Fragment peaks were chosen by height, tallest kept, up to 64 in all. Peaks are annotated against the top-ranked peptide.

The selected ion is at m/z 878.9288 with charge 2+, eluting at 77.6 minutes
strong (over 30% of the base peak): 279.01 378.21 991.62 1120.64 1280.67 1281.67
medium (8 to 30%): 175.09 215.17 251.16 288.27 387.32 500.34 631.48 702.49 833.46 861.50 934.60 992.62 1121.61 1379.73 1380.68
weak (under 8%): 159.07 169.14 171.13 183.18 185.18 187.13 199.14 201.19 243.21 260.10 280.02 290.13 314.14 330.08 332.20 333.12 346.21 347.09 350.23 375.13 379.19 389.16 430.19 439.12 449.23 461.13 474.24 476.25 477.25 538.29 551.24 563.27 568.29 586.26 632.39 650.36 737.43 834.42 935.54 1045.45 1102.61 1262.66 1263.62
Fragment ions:
175.09: y1
251.16: a2
279.01: b2
288.27: y2
350.23: a3
378.21: b3
379.19: b3+i
387.32: y3
449.23: a4
477.25: b4
500.34: y4
631.48: y5
632.39: y5+i
702.49: y6
833.46: y7
834.42: y7+i
934.60: y8
935.54: y8+i
991.62: y9
992.62: y9+i
1102.61: y10-H2O
1120.64: y10
1121.61: y10+i
1262.66: y11-H2O
1280.67: y11
1281.67: y11+i
1379.73: y12
1380.68: y12+i
Leading candidate: YDVVC(cam)EGTMAMLVIR (prob. 99%)
Mods: carbamidomethylation on C5
Chemical formula: C75H125N19O23S3
Theoretical neutral mass: 1755.8358 Da
Mass error: +4.1 ppm
Cleavages seen: 13 of 14
Protein match: Obscurin (OBSCN, Q5VST9)
Measured neutral mass: 1755.843 Da
Residues whose order the peaks leave open: Y1-D2

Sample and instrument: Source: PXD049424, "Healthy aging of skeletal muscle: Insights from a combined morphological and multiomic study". The origin of the sample is Homo sapiens. Sample conditions: material: skeletal muscle biopsy; clinical group: healthy (no neuromuscular disorder); extract: whole tissue protein lysate, tryptic digest. The proteins were cleaved with trypsin. Instrument: Orbitrap Fusion Lumos; fragmentation: HCD. Low-resolution MS/MS; allow 0.5 m/z on fragment masses.